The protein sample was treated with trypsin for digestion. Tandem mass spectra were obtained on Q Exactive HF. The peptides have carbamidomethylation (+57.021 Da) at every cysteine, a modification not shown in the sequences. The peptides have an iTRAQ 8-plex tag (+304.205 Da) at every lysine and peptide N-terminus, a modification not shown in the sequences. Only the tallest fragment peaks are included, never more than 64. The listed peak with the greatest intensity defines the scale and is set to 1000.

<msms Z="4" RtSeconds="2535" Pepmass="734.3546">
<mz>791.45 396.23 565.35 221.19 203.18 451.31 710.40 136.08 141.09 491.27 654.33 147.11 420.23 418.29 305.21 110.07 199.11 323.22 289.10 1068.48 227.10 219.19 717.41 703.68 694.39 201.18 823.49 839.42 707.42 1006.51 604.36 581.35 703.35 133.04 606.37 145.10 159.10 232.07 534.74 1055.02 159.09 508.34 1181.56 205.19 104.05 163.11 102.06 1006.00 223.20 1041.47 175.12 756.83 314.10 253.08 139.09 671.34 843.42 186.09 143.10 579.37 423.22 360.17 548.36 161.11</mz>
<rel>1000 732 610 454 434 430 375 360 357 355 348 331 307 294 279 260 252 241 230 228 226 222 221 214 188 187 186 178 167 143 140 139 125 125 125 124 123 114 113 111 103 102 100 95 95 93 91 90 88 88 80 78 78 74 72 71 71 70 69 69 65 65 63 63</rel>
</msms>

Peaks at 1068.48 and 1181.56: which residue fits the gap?
Gap 113.08: leucine or isoleucine (L/I), residue mass 113.08.

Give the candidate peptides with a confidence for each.
DAYGQNDIEDSMICAGVPEGGK
How sure: near certain
Other possibilities: none in contention

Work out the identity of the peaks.
  102.06 imm(E)
  104.05 imm(M)
  133.04 imm(C(cam))
  136.08 imm(Y)
  289.10 CAG internal
  396.23 y5++
  420.23 b1
  451.31 y1
  491.27 b2
  508.34 y2
  565.35 y3
  654.33 b3
  694.39 y4
  703.35 y11-NH3++
  791.45 y5
  839.42 b5
  1068.48 b7
  1181.56 b8

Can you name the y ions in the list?
y1, y2, y3, y4 and y5.

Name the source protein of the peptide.
Trypsinogen 2 (C7M84_012956, A0A3R7NWS2), residues 190 to 211; number of other genes with the same peptide: 1.

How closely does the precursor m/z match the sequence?
By calculation the m/z is 734.3572, which means an error of -3.5 ppm.